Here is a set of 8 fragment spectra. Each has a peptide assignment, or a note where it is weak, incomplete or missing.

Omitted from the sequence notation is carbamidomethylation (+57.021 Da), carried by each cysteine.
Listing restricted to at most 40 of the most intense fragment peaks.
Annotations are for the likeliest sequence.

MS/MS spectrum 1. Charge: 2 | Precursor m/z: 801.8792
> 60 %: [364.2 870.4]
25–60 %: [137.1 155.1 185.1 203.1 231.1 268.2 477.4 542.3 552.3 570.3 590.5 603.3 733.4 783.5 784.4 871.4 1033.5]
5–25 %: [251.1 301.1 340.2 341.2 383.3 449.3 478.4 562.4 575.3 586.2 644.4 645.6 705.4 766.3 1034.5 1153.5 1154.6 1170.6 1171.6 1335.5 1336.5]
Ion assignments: 155.1 (y1) | 268.2 (y2) | 383.3 (y3) | 644.4 (y5) | 870.4 (y7) | 1033.5 (y8) | 1170.6 (y9) | 586.2 (y9 2+) | 231.1 (b2) | 570.3 (b5) | 733.4 (b6) | 1335.5 (b11) | 137.1 (y1-H2O) | 251.1 (y2-NH3) | 1153.5 (y9-NH3) | 552.3 (b5-H2O) | 203.1 (a2) | 542.3 (a5) | 705.4 (a6) | 871.4 (y7 isotope) | 1034.5 (y8 isotope) | 1154.6 (y9-NH3 isotope) | 1171.6 (y9 isotope) | 1336.5 (b11 isotope)
Interpretation: TETTHYPENFDLK(+8), probability 99%
Molecular formula: C65[13C]6H103N15[15N]2O25; Precursor error: -0.9 ppm; Source protein: DNA topoisomerase 3-beta-1 (TOP3B, O95985)

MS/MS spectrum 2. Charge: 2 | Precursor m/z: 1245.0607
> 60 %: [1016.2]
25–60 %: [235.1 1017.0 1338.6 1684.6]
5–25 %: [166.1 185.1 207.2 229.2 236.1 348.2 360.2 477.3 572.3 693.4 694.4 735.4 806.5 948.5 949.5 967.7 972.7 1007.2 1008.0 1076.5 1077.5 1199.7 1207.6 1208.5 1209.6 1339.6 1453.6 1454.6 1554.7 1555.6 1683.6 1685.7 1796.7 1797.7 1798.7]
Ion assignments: 185.1 (y1) | 572.3 (y6) | 735.4 (y7) | 948.5 (y10) | 1076.5 (y11) | 1207.6 (y12) | 1338.6 (y13) | 1453.6 (y14) | 1554.7 (y15) | 1683.6 (y16) | 1796.7 (y17) | 967.7 (y18 2+) | 1016.2 (y19 2+) | 229.2 (b2) | 360.2 (b3) | 693.4 (b6) | 806.5 (b7) | 694.4 (b6 isotope) | 949.5 (y10 isotope) | 1077.5 (y11 isotope) | 1208.5 (y12 isotope) | 1339.6 (y13 isotope) | 1454.6 (y14 isotope) | 1555.6 (y15 isotope) | 1684.6 (y16 isotope) | 1797.7 (y17 isotope)
Interpretation: LDMVPHLETDMMQGGVYGSGGER(+10), probability 99%
Molecular formula: C97[13C]6H163N25[15N]4O36S3; Precursor error: +0.3 ppm; Source protein: A-kinase anchor protein 8-like (AKAP8L, Q9ULX6)

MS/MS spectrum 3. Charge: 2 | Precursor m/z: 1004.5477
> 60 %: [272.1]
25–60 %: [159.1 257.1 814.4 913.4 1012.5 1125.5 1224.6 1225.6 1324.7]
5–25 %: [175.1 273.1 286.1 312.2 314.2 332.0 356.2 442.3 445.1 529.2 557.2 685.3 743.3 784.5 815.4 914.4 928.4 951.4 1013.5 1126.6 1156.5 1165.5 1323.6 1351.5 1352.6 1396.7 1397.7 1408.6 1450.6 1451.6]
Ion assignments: 286.1 (y2) | 442.3 (y4) | 557.2 (y5) | 743.3 (y7) | 814.4 (y8) | 913.4 (y9) | 1012.5 (y10) | 1125.5 (y11) | 1224.6 (y12) | 1323.6 (y13) | 257.1 (b3) | 356.2 (b4) | 685.3 (b7) | 784.5 (b8) | 815.4 (y8 isotope) | 1013.5 (y10 isotope) | 1126.6 (y11 isotope) | 1225.6 (y12 isotope)
Interpretation: GAQVTDIVVLVVAADDGVMK(+8), probability 99%
Molecular formula: C81[13C]6H150N20[15N]2O29S; Precursor error: +0.3 ppm; Source protein: Translation initiation factor IF-2, mitochondrial (MTIF2, P46199)

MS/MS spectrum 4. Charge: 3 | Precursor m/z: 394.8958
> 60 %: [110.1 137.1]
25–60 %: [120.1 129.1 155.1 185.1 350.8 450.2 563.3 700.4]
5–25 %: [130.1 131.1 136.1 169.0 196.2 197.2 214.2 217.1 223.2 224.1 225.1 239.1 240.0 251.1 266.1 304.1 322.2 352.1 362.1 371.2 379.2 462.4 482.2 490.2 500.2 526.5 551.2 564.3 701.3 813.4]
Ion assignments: 185.1 (y1) | 322.2 (y2) | 450.2 (y3) | 563.3 (y4) | 700.4 (y5) | 350.8 (y5 2+) | 813.4 (y6) | 500.2 (b8 2+) | 304.1 (y2-H2O) | 214.2 (a2) | 110.1 (H immonium) | 564.3 (y4 isotope) | 701.3 (y5 isotope)
Interpretation: LQQLHLQHR(+10), probability 98%
Molecular formula: C45[13C]6H85N15[15N]4O13; Precursor error: -0.1 ppm; Source protein: BMP-2-inducible protein kinase (BMP2K, Q9NSY1)

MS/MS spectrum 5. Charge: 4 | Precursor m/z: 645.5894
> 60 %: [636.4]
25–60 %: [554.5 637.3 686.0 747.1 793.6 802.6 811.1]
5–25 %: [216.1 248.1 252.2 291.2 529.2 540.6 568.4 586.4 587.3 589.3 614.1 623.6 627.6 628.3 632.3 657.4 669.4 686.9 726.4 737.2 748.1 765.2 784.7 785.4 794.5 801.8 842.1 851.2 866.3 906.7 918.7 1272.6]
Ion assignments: none made
Interpretation: no peptide assigned

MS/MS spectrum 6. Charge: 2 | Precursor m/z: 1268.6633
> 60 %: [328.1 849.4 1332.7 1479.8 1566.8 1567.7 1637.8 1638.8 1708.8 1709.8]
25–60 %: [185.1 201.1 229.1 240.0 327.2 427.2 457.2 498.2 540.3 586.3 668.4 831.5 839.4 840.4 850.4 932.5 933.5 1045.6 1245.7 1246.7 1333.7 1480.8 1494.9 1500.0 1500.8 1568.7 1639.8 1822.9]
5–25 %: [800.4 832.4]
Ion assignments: 185.1 (y1) | 498.2 (y4) | 668.4 (y6) | 831.5 (y7) | 932.5 (y8) | 1045.6 (y9) | 1245.7 (y11) | 1332.7 (y12) | 1479.8 (y13) | 1566.8 (y14) | 1637.8 (y15) | 1708.8 (y16) | 201.1 (b2) | 457.2 (b4) | 586.3 (b5) | 800.4 (a7) | 832.4 (y7 isotope) | 933.5 (y8 isotope) | 1246.7 (y11 isotope) | 1333.7 (y12 isotope) | 1480.8 (y13 isotope) | 1567.7 (y14 isotope) | 1638.8 (y15 isotope) | 1709.8 (y16 isotope)
Interpretation: AEQQEELAASFSSLLTYGLSLIR(+10), probability 99%
Molecular formula: C106[13C]6H180N24[15N]4O38; Precursor error: +1.0 ppm; Source protein: Protein unc-13 homolog D (UNC13D, Q70J99)

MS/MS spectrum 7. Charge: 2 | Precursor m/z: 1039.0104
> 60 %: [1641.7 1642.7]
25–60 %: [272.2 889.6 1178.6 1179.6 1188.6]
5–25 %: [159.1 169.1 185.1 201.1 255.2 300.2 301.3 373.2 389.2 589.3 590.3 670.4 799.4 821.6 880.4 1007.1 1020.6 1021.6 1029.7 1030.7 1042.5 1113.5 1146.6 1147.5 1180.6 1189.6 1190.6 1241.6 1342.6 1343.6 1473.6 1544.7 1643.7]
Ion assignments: 185.1 (y1) | 670.4 (y5) | 799.4 (y6) | 1042.5 (y8) | 1113.5 (y9) | 1241.6 (y10) | 1342.6 (y11) | 1473.6 (y12) | 1544.7 (y13) | 1641.7 (y14) | 821.6 (y14 2+) | 889.6 (y15 2+) | 300.2 (b2) | 1146.6 (b10-NH3) | 272.2 (a2) | 1147.5 (b10-NH3 isotope) | 1343.6 (y11 isotope) | 1642.7 (y14 isotope)
Interpretation: WLK(+8)PAMTQAQDEVEQER(+10), probability 99%
Molecular formula: C76[13C]12H139N19[15N]6O30S; Precursor error: -0.1 ppm; Source protein: F-BAR and double SH3 domains protein 1 (FCHSD1, Q86WN1)

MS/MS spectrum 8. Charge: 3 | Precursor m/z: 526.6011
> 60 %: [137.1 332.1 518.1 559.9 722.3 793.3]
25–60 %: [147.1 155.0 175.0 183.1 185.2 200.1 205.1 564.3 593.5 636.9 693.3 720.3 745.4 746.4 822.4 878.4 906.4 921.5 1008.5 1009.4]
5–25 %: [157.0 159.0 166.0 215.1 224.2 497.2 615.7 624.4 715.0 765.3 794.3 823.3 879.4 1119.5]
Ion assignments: 185.2 (y1) | 564.3 (y4) | 693.3 (y5) | 822.4 (y6) | 921.5 (y7) | 1008.5 (y8) | 200.1 (b2) | 183.1 (b2-NH3) | 624.4 (y10-H2O 2+ or b11-NH3 2+) | 823.3 (y6 isotope) | 1009.4 (y8 isotope)
Interpretation: AQLEQSVEENK(+8)ER(+10), probability 99%
Molecular formula: C51[13C]12H106N14[15N]6O26; Precursor error: +0.2 ppm; Source protein: Neurabin-2 (PPP1R9B, Q96SB3)

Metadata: Species sampled: Homo sapiens. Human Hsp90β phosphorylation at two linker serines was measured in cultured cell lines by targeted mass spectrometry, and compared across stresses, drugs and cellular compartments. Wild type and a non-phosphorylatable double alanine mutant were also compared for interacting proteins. Measured on Orbitrap Fusion. The fragment scans are low resolution (about ±0.5 m/z).